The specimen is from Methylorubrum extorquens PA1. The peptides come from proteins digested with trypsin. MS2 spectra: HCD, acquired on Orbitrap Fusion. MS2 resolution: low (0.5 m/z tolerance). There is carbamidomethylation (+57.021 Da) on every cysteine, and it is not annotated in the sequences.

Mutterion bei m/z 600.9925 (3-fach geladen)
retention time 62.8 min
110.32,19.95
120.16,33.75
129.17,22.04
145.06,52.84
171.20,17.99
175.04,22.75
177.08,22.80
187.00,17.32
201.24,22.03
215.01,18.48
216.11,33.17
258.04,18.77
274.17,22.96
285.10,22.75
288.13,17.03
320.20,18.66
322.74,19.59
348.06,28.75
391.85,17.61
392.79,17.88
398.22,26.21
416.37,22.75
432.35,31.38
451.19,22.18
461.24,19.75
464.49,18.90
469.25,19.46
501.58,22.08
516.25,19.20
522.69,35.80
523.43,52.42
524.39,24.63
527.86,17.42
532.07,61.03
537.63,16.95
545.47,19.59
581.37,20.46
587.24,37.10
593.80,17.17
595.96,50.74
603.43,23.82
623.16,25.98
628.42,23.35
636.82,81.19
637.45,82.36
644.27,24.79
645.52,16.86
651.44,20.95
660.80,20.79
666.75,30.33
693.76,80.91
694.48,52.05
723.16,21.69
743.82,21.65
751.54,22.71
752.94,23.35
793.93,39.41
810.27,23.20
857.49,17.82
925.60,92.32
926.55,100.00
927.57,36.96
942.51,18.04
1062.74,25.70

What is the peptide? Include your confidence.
{"SGASLLPIHPALPDEGAR": 0.99}

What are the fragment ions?
y9 at 925.60 | y12(2+) at 636.82 | y13(2+) at 693.76 | y10(2+) at 532.07 | b2 at 145.06 | y15(2+) at 793.93 | b11(2+) at 522.69 | b3 at 216.11 | y4 at 432.35 | b5-H2O at 398.22 | y10 at 1062.74 | y6 at 644.27 | y5(2+) at 274.17 | y1 at 175.04 | b4-H2O or y3-H2O at 285.10 | b5 at 416.37 | imm(H) at 110.32 | y6(2+) at 322.74 | y11(3+) at 392.79 | y17(2+) at 857.49

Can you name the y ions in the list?
y1, y4, y5, y6, y9, y10, y11, y12, y13, y15 and y17.